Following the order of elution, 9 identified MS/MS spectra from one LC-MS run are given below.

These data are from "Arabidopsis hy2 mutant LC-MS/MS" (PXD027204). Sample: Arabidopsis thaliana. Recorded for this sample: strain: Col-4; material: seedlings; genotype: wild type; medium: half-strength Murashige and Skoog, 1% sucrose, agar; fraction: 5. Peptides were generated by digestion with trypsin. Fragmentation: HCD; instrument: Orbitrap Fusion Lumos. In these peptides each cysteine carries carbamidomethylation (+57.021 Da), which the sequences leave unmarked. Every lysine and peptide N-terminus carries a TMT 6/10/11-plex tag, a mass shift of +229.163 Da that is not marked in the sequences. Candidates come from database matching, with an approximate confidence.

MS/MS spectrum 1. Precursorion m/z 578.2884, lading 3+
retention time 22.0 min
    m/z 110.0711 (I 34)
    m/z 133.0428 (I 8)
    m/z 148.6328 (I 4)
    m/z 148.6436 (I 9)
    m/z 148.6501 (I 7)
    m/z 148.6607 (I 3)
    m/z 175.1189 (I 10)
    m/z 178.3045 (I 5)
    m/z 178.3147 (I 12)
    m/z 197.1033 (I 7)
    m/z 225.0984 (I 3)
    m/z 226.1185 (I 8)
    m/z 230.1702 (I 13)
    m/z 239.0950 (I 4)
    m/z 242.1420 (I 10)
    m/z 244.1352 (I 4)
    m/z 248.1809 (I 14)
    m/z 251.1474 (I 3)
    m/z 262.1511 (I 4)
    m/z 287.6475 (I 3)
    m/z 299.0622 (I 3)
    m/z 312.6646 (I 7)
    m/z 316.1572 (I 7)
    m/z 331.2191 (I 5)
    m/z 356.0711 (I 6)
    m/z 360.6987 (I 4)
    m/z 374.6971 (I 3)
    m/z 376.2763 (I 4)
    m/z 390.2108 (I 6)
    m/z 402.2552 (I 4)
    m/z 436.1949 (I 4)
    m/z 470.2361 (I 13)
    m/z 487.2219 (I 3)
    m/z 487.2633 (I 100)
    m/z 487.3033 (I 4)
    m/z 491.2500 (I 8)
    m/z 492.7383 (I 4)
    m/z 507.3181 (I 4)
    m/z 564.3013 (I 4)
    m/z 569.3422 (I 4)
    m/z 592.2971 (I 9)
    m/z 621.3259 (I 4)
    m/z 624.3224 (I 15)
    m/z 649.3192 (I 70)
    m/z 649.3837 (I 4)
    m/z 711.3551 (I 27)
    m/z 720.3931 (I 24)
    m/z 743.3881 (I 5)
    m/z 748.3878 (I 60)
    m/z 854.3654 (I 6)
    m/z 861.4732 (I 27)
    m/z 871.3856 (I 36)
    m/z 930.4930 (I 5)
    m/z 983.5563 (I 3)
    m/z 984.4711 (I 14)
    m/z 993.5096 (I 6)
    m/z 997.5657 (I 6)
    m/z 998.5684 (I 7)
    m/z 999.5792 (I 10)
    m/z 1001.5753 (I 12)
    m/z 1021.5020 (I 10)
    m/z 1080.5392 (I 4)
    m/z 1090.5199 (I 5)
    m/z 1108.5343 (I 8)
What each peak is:
y1: 175.1189
y2: 262.1511
y3: 390.2108
y4: 487.2633
y4^2+: 244.1352
y5: 624.3224
y5^2+: 312.6646
y6: 711.3551
y7: 871.3856
y7^2+: 436.1949
y8: 984.4711
y8^2+: 492.7383
b1: 331.2191
b2: 491.2500
b3: 592.2971
b4: 649.3192
b5: 748.3878
b6: 861.4732
b7: 1021.5020
b8: 1108.5343
y4-NH3: 470.2361
y7-NH3: 854.3654
b8-H2O: 1090.5199
a3: 564.3013
a4: 621.3259
a5: 720.3931
a7: 993.5096
a8: 1080.5392
SH-CO internal: 197.1033
SH internal: 225.0984
PQ internal: 226.1185
imm. H: 110.0711
imm. C(cam): 133.0428
intact tag: 230.1702
Best match: TCTGVLCSHPQSR isolated at M+1 (prob. 99%)

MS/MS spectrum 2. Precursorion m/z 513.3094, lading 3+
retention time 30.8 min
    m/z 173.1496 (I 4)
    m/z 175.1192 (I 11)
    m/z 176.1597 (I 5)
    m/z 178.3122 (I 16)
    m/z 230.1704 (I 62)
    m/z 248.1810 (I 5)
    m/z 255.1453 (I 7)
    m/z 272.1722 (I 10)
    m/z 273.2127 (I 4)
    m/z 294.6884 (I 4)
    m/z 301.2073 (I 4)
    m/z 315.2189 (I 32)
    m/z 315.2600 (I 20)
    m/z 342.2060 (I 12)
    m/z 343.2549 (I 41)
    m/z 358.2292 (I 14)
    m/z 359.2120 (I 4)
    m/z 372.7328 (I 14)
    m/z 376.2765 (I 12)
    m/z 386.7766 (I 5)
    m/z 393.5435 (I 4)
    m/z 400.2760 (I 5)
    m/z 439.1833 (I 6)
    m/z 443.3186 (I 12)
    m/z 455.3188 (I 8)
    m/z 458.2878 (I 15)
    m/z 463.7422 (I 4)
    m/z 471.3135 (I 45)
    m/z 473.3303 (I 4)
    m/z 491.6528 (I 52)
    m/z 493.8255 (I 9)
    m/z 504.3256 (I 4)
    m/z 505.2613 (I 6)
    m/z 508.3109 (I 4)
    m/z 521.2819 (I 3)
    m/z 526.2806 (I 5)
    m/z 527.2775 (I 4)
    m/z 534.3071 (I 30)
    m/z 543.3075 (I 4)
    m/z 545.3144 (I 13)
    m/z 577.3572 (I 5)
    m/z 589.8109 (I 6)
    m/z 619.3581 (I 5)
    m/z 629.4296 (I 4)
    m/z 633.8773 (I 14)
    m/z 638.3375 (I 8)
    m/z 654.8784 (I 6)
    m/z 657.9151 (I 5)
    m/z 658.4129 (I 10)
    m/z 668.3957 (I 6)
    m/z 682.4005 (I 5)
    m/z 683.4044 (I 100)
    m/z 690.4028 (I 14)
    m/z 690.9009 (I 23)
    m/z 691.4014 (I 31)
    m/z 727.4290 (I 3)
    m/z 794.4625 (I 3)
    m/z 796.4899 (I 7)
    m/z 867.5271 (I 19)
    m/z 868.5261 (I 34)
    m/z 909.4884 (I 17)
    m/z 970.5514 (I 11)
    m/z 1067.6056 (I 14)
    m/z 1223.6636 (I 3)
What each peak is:
y1: 175.1192
y2: 272.1722
y3: 629.4296
y3^2+: 315.2189
y4^2+: 372.7328
y6: 970.5514
y7: 1067.6056
y7^2+: 534.3071
y9^2+: 619.3581
b1: 301.2073
b2: 358.2292
b3: 471.3135
b6: 794.4625
b7: 909.4884
b8^2+: 633.8773
b9^2+: 682.4005
y2-NH3: 255.1453
y4-NH3: 727.4290
a1: 273.2127
a3: 443.3186
PPED internal: 439.1833
intact tag: 230.1704
Best match: AGLPPEDKPR (prob. 99%)

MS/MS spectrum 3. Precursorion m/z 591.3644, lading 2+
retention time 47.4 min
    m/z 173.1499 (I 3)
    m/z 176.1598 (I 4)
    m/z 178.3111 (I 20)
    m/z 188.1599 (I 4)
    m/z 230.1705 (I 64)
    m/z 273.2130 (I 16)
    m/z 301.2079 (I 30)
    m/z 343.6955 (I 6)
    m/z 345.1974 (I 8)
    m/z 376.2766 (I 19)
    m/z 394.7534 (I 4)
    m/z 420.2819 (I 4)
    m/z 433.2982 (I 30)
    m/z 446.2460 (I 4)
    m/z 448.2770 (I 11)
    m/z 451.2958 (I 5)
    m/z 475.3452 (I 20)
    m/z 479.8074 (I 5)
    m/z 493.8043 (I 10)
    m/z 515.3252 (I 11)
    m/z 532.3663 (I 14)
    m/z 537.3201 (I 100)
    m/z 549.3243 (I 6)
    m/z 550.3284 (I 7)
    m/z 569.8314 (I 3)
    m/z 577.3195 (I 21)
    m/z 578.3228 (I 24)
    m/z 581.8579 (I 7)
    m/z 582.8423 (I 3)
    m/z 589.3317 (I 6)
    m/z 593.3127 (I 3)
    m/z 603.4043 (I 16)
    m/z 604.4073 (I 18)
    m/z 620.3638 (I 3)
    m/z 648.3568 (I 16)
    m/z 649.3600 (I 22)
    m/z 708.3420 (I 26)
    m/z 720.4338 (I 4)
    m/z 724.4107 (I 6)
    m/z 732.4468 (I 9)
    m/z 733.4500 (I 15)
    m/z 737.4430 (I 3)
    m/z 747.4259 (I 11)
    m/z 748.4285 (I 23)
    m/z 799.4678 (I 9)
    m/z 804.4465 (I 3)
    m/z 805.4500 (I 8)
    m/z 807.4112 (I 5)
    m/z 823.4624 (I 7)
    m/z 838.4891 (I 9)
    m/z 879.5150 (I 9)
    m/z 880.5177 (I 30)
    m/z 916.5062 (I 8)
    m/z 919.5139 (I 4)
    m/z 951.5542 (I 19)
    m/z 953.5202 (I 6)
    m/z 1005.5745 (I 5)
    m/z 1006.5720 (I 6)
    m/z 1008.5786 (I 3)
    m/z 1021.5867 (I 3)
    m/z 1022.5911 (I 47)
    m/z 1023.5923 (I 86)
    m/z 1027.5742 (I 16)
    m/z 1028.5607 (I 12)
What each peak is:
y1: 376.2766
y2: 433.2982
y3: 532.3663
y4: 603.4043
y5: 732.4468
y6: 879.5150
b1: 301.2079
b2: 448.2770
b3: 577.3195
b4: 648.3568
b5: 747.4259
b6: 804.4465
a1: 273.2130
a2: 420.2819
a3: 549.3243
a4: 620.3638
intact tag: 230.1705
a3 iso1: 550.3284
b3 iso1: 578.3228
y4 iso1: 604.4073
b4 iso1: 649.3600
y5 iso1: 733.4500
b5 iso1: 748.4285
b6 iso1: 805.4500
y6 iso1: 880.5177
Best match: AFEAVGK isolated at M+2 (prob. 99%)

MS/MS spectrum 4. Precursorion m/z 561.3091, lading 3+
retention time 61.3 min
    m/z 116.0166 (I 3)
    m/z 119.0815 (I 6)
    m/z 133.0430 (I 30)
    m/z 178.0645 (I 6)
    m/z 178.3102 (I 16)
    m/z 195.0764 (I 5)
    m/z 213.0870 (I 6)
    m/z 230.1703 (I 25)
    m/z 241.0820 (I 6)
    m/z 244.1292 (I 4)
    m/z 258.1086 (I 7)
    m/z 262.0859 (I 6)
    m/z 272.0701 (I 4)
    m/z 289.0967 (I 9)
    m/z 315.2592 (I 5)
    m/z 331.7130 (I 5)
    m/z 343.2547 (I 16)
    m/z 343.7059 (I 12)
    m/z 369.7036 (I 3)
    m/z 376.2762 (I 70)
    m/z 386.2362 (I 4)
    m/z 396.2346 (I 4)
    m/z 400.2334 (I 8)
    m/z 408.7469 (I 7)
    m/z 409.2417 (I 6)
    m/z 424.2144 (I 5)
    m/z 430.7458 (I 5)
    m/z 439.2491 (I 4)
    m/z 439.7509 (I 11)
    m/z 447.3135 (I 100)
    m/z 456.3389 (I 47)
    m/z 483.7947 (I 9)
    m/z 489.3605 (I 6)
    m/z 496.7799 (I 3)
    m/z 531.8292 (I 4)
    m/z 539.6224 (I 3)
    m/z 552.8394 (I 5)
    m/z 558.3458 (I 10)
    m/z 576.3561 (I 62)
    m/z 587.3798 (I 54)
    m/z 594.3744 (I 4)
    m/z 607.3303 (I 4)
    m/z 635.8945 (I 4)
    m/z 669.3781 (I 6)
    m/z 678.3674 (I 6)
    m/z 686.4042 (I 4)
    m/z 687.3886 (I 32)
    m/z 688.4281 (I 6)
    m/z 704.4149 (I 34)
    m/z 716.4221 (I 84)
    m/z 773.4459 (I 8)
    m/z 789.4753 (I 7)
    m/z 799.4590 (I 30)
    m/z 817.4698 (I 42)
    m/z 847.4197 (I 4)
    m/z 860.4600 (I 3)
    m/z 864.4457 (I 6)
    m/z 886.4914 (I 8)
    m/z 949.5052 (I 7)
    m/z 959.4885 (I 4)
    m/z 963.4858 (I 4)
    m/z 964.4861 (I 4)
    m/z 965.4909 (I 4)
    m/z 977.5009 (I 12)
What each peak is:
y1: 376.2762
y2: 447.3135
y3: 576.3561
y4: 704.4149
y5: 864.4457
y6: 965.4909
b1: 343.2547
b2: 456.3389
b3: 587.3798
b4: 716.4221
b5: 817.4698
b6: 977.5009
y3-H2O: 558.3458
y4-H2O: 686.4042
y4-NH3: 687.3886
y4-H2O^2+: 343.7059
y5-NH3: 847.4197
y5-NH3^2+: 424.2144
b5-H2O: 799.4590
b6-H2O: 959.4885
a1: 315.2592
a4: 688.4281
a5: 789.4753
a6: 949.5052
QE internal: 258.1086
TC internal: 262.0859
CQ internal: 289.0967
imm. C(cam): 133.0430
intact tag: 230.1703
Best match: LLMETCQEAK isolated at M+1 (prob. 99%)

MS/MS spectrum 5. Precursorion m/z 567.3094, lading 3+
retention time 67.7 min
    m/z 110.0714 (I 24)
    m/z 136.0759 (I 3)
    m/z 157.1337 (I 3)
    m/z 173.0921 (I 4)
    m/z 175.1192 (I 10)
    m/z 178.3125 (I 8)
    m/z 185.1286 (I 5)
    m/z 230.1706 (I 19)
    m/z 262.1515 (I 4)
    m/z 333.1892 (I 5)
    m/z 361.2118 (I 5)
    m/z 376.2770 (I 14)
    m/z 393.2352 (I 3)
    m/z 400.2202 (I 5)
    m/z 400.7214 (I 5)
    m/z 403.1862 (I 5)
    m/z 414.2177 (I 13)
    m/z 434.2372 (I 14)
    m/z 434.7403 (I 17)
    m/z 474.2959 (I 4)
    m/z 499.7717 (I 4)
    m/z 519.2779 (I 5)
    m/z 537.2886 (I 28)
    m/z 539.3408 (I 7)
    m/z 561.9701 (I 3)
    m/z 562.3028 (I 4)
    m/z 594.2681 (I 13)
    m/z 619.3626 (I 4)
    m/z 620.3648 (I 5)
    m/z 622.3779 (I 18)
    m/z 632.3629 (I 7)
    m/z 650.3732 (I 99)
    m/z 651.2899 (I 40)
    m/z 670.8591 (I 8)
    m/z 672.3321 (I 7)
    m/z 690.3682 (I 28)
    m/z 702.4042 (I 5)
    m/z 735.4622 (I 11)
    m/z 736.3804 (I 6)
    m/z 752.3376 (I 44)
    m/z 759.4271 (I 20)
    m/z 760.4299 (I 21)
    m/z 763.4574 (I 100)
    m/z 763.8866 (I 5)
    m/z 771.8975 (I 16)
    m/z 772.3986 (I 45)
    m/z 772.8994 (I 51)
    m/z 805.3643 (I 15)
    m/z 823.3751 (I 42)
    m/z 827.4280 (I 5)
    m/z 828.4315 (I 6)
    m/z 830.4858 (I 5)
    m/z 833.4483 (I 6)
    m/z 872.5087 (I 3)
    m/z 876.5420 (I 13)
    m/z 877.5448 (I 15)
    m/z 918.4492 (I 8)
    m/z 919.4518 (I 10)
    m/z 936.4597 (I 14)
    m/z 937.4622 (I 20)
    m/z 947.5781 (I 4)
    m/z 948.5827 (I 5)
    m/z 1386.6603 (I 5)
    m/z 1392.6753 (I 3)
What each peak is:
y1: 175.1192
y2: 262.1515
y3: 333.1892
y4: 434.2372
y5: 594.2681
y6: 651.2899
y7: 752.3376
y8: 823.3751
y9: 936.4597
b1: 393.2352
b3: 537.2886
b4: 650.3732
b5: 763.4574
b6: 876.5420
b7: 947.5781
y8-H2O: 805.3643
y8-H2O^2+: 403.1862
y9-H2O: 918.4492
b3-H2O: 519.2779
b4-H2O: 632.3629
a4: 622.3779
a5: 735.4622
IA-CO internal: 157.1337
AT internal: 173.0921
IA internal: 185.1286
imm. Y: 136.0759
intact tag: 230.1706
b6 iso1: 877.5448
y9-H2O iso1: 919.4518
y9 iso1: 937.4622
b7 iso1: 948.5827
Best match: YGSLIIATGCTASR isolated at M+1 (prob. 99%)

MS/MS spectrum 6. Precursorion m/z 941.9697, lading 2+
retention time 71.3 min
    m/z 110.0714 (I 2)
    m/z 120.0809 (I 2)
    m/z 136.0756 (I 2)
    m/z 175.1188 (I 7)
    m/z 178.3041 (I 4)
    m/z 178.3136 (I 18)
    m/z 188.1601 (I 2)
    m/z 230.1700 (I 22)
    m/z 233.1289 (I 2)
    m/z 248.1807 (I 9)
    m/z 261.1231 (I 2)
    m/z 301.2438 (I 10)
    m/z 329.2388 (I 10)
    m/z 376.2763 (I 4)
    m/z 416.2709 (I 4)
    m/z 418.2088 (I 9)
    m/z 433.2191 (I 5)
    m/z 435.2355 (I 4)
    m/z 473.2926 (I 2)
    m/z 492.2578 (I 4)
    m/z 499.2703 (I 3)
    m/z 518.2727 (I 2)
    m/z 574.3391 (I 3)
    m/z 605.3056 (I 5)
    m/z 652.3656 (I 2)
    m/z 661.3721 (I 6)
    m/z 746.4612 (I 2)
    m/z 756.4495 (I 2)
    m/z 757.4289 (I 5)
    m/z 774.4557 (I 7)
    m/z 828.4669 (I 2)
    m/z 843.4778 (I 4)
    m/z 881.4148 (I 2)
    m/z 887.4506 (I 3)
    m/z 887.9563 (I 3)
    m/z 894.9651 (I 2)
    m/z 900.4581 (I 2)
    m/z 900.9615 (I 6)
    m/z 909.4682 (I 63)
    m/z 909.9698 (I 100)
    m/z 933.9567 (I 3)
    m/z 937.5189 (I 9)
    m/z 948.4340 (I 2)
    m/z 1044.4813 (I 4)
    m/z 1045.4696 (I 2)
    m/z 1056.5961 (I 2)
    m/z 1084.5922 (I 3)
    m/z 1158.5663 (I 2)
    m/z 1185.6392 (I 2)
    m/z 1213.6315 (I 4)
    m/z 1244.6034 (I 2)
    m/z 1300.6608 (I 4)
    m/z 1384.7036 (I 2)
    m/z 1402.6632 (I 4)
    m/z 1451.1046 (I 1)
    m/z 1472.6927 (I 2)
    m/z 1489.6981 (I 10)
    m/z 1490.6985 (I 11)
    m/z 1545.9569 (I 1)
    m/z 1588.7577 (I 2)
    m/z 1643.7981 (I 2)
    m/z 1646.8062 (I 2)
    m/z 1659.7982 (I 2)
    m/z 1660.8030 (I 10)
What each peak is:
y1: 175.1188
y3: 435.2355
b1: 329.2388
b2: 416.2709
b3: 473.2926
b4: 574.3391
b5: 661.3721
b6: 774.4557
b7: 937.5189
b8: 1084.5922
b9: 1213.6315
b10: 1300.6608
y3-NH3: 418.2088
y4-CH4SO: 518.2727
y5-CH4SO: 605.3056
y7-CH4SO: 881.4148
y8-CH4SO: 1044.4813
y10-CH4SO: 1244.6034
y12-CH4SO: 1402.6632
y13-CH4SO: 1489.6981
b6-H2O: 756.4495
a1: 301.2438
a6: 746.4612
a8: 1056.5961
a9: 1185.6392
p-CH4SO^2+: 909.4682
imm. F: 120.0809
imm. Y: 136.0756
intact tag: 230.1700
p-CH4SO^2+ iso1: 909.9698
y13-CH4SO iso1: 1490.6985
Best match: VSGTSIYFESM(ox)PYR isolated at M+1 (prob. 99%)

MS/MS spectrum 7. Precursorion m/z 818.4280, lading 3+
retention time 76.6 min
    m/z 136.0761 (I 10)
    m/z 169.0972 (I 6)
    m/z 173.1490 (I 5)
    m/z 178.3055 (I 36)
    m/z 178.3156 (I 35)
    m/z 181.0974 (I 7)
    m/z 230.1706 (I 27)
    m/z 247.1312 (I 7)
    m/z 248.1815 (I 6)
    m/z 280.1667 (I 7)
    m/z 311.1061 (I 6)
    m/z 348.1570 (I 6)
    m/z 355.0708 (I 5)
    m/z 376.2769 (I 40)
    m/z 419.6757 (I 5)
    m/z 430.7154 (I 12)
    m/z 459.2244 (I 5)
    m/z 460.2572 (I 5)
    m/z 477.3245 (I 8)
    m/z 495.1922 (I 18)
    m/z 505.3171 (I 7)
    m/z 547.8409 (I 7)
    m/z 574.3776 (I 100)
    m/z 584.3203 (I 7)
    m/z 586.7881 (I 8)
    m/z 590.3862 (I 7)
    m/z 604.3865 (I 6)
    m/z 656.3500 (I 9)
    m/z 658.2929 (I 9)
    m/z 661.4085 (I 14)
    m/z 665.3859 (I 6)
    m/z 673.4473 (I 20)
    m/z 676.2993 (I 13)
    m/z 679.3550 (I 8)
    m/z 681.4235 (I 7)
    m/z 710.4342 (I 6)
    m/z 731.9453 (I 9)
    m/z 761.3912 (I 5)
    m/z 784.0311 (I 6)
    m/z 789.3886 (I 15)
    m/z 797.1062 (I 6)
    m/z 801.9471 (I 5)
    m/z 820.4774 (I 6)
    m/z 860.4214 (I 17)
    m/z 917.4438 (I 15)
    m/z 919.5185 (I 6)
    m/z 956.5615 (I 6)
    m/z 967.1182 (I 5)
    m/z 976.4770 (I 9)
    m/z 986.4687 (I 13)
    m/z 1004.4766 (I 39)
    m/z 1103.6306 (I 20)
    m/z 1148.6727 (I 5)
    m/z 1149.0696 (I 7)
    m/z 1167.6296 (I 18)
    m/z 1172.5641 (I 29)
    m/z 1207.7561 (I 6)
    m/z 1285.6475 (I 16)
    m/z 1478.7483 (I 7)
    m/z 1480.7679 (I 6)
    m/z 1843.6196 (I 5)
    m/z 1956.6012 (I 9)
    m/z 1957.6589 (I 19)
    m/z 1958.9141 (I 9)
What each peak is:
y1: 376.2769
y2: 477.3245
y3: 574.3776
y4: 673.4473
y5: 820.4774
y8: 1167.6296
y8^2+: 584.3203
b4: 676.2993
b5: 789.3886
b6: 860.4214
b7: 917.4438
b8: 1004.4766
b10: 1172.5641
b11: 1285.6475
y8-CH4SO: 1103.6306
b4-H2O: 658.2929
b8-H2O: 986.4687
a5: 761.3912
a8: 976.4770
PA internal: 169.0972
YM(ox) internal: 311.1061
PSY internal: 348.1570
PSYM(ox) internal: 495.1922
imm. Y: 136.0761
intact tag: 230.1706
Best match: DDESLAGSPALPSYM(ox)VPTK isolated at M+1 (prob. 99%)

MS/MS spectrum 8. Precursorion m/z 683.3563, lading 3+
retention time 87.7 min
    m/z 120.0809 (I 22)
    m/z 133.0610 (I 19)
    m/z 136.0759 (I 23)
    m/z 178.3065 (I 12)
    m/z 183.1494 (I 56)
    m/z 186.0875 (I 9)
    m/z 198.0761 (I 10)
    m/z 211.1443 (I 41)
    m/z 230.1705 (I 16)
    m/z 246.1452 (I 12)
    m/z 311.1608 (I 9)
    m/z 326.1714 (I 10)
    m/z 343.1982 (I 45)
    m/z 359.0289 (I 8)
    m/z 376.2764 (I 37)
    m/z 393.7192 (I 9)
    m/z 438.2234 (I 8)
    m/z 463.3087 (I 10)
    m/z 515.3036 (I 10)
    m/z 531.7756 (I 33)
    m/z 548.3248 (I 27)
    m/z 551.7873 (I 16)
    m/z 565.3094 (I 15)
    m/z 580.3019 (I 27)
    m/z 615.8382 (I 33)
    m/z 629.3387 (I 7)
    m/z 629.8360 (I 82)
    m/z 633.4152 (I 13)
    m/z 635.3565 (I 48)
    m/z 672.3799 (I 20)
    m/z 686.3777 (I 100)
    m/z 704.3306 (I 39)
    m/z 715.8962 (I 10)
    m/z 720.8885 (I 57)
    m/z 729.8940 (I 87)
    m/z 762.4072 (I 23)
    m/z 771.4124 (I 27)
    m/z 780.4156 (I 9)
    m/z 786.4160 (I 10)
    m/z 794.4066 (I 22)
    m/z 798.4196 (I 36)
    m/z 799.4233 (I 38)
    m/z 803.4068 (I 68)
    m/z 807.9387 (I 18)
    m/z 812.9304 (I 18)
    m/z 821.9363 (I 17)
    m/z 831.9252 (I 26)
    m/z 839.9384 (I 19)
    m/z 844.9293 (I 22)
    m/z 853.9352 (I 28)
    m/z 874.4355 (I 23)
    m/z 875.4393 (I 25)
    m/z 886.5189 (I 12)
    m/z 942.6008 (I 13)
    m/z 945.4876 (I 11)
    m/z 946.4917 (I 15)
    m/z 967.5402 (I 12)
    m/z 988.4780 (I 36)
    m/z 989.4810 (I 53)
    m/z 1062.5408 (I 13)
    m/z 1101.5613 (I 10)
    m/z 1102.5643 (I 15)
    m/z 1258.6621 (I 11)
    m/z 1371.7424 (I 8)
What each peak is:
y1: 376.2764
y3: 548.3248
y4: 635.3565
y5: 798.4196
y6: 945.4876
b4: 704.3306
b6: 874.4355
b7: 988.4780
b8: 1101.5613
y5-H2O: 780.4156
imm. F: 120.0809
imm. Y: 136.0759
intact tag: 230.1705
y5 iso1: 799.4233
b6 iso1: 875.4393
y6 iso1: 946.4917
b7 iso1: 989.4810
b8 iso1: 1102.5643
Best match: TDEEVANLFYSGDK isolated at M+2 (prob. 99%)

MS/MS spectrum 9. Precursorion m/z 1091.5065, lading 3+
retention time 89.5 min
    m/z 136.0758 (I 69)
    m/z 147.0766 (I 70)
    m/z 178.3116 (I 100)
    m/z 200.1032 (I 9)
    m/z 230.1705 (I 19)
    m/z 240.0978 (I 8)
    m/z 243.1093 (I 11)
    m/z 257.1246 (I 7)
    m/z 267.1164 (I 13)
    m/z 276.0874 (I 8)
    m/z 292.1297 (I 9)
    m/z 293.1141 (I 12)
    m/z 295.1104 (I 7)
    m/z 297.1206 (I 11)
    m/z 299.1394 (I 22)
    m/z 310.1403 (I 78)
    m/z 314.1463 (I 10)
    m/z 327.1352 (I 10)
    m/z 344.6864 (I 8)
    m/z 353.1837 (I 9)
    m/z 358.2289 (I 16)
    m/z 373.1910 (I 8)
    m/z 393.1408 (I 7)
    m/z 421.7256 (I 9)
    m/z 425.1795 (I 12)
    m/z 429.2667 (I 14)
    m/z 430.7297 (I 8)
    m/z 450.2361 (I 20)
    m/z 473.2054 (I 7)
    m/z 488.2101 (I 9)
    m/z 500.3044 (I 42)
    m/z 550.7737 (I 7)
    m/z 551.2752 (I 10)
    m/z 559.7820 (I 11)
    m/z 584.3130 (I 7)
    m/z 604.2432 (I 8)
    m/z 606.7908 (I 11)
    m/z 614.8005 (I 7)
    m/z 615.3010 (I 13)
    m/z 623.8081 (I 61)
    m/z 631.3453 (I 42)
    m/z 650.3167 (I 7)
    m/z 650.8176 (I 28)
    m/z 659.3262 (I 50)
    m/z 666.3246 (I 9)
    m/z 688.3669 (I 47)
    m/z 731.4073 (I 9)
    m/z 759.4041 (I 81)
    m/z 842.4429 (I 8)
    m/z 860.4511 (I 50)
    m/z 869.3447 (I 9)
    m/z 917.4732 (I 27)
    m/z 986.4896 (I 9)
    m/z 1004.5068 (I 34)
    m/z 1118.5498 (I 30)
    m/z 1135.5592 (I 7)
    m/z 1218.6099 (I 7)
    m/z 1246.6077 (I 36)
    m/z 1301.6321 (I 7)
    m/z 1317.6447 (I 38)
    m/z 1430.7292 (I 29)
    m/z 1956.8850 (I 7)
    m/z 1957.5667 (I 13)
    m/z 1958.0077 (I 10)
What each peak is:
y1: 147.0766
y2: 310.1403
y3: 473.2054
y4: 604.2432
b1: 358.2289
b2: 429.2667
b3: 500.3044
b4: 631.3453
b5: 688.3669
b6: 759.4041
b7: 860.4511
b8: 917.4732
b9: 1004.5068
b10: 1118.5498
b11: 1246.6077
b12: 1317.6447
b13: 1430.7292
y2-H2O: 292.1297
y2-NH3: 293.1141
b7-H2O: 842.4429
b9-H2O: 986.4896
a6: 731.4073
a11: 1218.6099
QA internal: 200.1032
NQ internal: 243.1093
QQ internal: 257.1246
MY-CO internal: 267.1164
MY internal: 295.1104
YY-CO internal: 299.1394
NQA internal: 314.1463
YY internal: 327.1352
QLM internal: 373.1910
YDGG internal: 393.1408
imm. Y: 136.0758
intact tag: 230.1705
Best match: QAAMGATGSNQAIYDGGYQNAQQLMYYQ isolated at M+1 (prob. 95%)